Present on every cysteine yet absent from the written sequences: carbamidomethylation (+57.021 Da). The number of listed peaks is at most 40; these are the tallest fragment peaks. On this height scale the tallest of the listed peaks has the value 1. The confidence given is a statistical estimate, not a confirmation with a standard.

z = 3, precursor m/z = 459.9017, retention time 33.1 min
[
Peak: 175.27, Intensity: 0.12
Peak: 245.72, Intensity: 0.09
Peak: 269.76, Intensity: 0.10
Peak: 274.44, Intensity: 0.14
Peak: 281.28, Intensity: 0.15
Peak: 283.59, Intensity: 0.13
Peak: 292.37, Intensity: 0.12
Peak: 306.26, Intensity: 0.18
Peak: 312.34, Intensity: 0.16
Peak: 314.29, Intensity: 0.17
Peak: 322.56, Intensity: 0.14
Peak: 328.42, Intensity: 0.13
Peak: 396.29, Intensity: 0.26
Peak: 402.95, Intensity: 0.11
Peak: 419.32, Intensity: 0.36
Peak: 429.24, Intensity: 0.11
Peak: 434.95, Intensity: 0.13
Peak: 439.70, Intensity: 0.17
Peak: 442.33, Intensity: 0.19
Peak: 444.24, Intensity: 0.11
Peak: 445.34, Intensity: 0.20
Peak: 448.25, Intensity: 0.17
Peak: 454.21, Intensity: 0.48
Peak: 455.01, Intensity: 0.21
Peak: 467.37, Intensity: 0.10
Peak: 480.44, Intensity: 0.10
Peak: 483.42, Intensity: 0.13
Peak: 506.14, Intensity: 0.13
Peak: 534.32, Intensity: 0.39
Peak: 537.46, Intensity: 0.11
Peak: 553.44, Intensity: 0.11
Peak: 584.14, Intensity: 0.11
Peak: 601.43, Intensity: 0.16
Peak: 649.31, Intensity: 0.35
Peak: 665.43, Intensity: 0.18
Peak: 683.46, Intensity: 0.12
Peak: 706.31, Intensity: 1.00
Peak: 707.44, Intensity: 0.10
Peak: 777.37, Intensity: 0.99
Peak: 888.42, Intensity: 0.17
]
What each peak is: 175.27 (y1+), 306.26 (y2+), 419.32 (y3+), 534.32 (y4+), 649.31 (y5+), 706.31 (y6+), 777.37 (y7+), 601.43 (b5+), 480.44 (b9++), 888.42 (y8-NH3+), 445.34 (a4+), 454.21 (precursor-H2O+++), 707.44 (y6+ M+1)
Best candidate: RKSTQAGDDLMR (prob. 0.99)
Chemical formula: C54H96N20O20S; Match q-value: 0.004; Protein's organism: Pogona vitticeps; Precursor neutral mass: 1376.683 Da; Stretches of unproven order: R1-Q5

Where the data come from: organism=Pogona vitticeps. Protein digestion was performed with trypsin. The mass spectrometer was Orbitrap Fusion Lumos. Fragment m/z values are accurate only to about 0.5.